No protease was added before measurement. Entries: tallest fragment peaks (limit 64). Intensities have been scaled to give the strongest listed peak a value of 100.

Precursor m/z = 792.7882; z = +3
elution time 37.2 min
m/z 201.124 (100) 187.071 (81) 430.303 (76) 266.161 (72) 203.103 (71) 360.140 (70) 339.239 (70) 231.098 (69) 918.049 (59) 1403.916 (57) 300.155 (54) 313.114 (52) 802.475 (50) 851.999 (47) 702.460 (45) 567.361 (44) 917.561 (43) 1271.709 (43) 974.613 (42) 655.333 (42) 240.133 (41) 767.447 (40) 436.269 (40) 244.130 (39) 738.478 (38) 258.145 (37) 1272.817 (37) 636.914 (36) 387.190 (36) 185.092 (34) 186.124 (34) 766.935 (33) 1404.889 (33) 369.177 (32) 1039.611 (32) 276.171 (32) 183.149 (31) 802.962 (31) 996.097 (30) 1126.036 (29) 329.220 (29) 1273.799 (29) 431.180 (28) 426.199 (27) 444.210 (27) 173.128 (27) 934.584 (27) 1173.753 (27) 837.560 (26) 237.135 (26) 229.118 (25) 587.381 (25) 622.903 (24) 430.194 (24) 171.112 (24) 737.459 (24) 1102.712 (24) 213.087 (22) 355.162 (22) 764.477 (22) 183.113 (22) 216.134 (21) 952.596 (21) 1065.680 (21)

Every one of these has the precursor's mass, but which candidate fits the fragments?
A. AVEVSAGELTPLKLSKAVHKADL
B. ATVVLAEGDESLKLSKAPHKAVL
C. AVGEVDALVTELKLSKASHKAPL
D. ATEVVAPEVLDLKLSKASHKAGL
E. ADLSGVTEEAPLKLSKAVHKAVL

Answer: E (ADLSGVTEEAPLKLSKAVHKAVL). Totals of matched b and y ions: 2 for A, 2 for B, 1 for C, 0 for D and 11 for E.

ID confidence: almost certain
Ions assigned:
- y4, 430.303
- y5, 567.361
- y7, 737.459
- y9, 952.596
- y10, 1065.680
- y13, 1403.916
- y13++, 702.460
- b2, 187.071
- b3, 300.155
- b4, 387.190
- b5, 444.210
- y9-H2O, 934.584
- b4-H2O, 369.177
- b5-H2O, 426.199
- int LSG-H2O, 240.133
- int SGV, 244.130
- int LSG, 258.145
- int KLS, 329.220
- int PLK, 339.239
- int TEE, 360.140
- int TEEA, 431.180
- int KAVH, 436.269